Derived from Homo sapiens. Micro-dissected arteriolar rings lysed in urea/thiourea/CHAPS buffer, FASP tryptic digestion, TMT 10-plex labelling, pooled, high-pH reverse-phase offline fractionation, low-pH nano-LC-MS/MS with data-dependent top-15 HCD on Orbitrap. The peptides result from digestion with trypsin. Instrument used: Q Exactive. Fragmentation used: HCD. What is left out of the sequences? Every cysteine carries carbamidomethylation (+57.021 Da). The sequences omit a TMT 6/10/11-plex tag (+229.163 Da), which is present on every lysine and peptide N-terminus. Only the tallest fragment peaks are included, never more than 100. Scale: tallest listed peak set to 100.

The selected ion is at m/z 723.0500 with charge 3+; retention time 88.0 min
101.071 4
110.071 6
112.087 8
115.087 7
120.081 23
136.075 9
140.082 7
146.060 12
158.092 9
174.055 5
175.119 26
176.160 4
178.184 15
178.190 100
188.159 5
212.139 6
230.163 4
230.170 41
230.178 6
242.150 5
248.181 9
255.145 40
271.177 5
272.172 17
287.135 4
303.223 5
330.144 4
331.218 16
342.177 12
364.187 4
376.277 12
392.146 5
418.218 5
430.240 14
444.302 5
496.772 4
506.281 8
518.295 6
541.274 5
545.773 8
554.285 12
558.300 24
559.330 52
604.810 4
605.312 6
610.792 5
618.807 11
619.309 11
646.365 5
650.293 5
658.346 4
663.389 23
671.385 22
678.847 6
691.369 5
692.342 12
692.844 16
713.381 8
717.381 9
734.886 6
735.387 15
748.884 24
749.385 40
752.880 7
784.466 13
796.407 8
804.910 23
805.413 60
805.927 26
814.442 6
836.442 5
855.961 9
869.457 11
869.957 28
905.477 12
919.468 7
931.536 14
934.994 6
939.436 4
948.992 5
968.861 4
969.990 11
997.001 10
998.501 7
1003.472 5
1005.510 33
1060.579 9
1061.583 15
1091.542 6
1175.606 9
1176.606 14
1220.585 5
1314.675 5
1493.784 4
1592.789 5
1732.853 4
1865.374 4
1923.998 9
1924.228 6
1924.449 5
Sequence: TLDSW[Trp->Kynurenin]RDEFLIQASPR, probability 90%
PTMs: oxidation to kynurenine on W5 | Molecular formula: C93[13C]4H152N25[15N]O30 | Precursor mass error: +0.4 ppm | Matched intensity: 48% | Cleavages seen: 14 of 15 | Protein match: Ras-related protein Rab-7a (RAB7A, P51149) | Residues whose order the peaks leave open: A13-S14
Assigned peaks: Q immonium 101.071; R-NH3 immonium 112.087; F immonium 120.081; y1-NH3+ 158.092; y1+ 175.119; tag ion 230.170; int IQ 242.150; y2-NH3+ 255.145; y2+ 272.172; int QAS 287.135; a1+ 303.223; b1+ 331.218; y3-NH3+ 342.177; int DEF 392.146; y4+ 430.240; b2+ 444.302; b6++ 496.772; y5-NH3+ 541.274; b7-NH3++ 545.773; b7++ 554.285; y5+ 558.300; b3+ 559.330; b8++ 618.807; b8++ M+1 619.309; b4+ 646.365; y6+ 671.385; b9++ 692.342; b9++ M+1 692.844; precursor-NH3+++ 717.381; b10++ 748.884; b10++ M+1 749.385; y12-NH3++ 752.880; y7+ 784.466; y13++ 804.910; b5+ 836.442; b12++ 869.457; y8+ 931.536; y9+ 1060.579; y10+ 1175.606; y11-NH3+ 1314.675